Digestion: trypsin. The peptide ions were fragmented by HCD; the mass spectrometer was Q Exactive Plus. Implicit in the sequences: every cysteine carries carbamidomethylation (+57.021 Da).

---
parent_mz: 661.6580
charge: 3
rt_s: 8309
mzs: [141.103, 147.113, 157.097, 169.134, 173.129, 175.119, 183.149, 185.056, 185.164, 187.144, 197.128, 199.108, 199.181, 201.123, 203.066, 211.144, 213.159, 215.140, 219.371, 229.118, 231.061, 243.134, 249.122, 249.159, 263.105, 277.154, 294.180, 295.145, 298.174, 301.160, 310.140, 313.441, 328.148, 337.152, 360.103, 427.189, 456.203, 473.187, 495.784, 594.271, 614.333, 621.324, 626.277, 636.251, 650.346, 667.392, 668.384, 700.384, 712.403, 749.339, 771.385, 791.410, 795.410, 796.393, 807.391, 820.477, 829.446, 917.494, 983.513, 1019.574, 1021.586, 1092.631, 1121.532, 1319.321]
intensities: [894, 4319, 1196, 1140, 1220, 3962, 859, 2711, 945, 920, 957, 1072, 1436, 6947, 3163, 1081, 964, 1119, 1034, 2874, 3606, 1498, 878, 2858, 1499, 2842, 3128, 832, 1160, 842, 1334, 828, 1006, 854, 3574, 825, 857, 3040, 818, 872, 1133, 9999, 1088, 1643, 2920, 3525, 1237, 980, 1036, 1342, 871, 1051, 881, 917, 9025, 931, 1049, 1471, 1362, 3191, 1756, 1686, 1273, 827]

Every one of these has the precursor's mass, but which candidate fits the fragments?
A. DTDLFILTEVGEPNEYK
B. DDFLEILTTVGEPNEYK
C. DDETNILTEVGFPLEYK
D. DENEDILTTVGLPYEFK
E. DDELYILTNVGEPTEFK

The answer is E, DDELYILTNVGEPTEFK. Totals of matched b and y ions: 1 for A, 2 for B, 3 for C, 2 for D and 9 for E.

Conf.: 0.99
Matched peaks: 147.113: y1, 203.066: a2, 231.061: b2, 277.154: y2-NH3, 294.180: y2, 310.140: int(EPT-H2O), 328.148: int(EPT), 360.103: b3, 473.187: b4, 621.324: y5, 636.251: b5, 749.339: b6, 807.391: y7